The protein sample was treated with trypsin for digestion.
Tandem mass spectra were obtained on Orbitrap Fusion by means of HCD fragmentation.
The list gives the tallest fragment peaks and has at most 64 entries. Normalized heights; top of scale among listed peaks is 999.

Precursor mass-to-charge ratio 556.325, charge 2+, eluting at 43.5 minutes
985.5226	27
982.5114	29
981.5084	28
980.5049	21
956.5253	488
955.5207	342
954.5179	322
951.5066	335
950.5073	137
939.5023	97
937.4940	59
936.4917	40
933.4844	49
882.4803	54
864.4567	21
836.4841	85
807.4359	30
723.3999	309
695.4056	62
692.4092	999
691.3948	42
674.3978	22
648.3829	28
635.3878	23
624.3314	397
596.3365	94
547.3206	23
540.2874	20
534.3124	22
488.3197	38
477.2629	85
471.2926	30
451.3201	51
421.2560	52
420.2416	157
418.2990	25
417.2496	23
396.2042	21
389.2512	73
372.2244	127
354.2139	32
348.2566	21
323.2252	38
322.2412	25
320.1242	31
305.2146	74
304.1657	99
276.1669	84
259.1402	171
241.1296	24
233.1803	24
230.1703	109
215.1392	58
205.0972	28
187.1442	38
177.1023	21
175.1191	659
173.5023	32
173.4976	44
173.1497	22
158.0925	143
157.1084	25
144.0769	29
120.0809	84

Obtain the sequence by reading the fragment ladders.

At charge 2+, a precursor m/z of 556.325 gives a neutral mass of 1110.635 Da.

y series read C-terminus first; origin at water plus a proton (19.018):
y1 175.1191: +156.1013 = R
y2 276.1669: +101.0478 = T
y3 389.2512: +113.0843 = L/I
y4 488.3197: +99.0685 = V
y5 635.3878: +147.0681 = F
y6 692.4092: +57.0214 = G
What is left from the last y ion to MH+: 419.23 = D with the terminal +304.21

Reading from the N-terminal end, the b series starts at a proton (1.007):
b1 420.2416: +419.2343 = D with the terminal +304.21
b2 477.2629: +57.0213 = G
b3 624.3314: +147.0685 = F
b4 723.3999: +99.0685 = V
b5 836.4841: +113.0842 = L/I
How far from the last b ion to MH+ minus water? 257.15 = a gap that fits R + T (order open)

The matched peptide is [TMTpro]-DGFVLTR, calculated mass 1110.636 Da. The mass differences alone cannot distinguish L from I.

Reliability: near certain, 99%
Fragment assignments: 120.0809 [imm(F)], 157.1084 [y1-H2O], 158.0925 [y1-NH3], 175.1191 [y1], 177.1023 [int GF-CO], 187.1442 [int LT-CO], 205.0972 [int GF], 215.1392 [int LT], 259.1402 [y2-NH3], 276.1669 [y2], 304.1657 [int GFV], 305.2146 [intact tag], 372.2244 [y3-NH3], 389.2512 [y3], 417.2496 [int GFVL], 420.2416 [b1], 471.2926 [y4-NH3], 477.2629 [b2], 488.3197 [y4], 547.3206 [parent-H2O^2], 596.3365 [a3], 624.3314 [b3], 635.3878 [y5], 674.3978 [y6-H2O], 692.4092 [y6], 695.4056 [a4], 723.3999 [b4], 836.4841 [b5]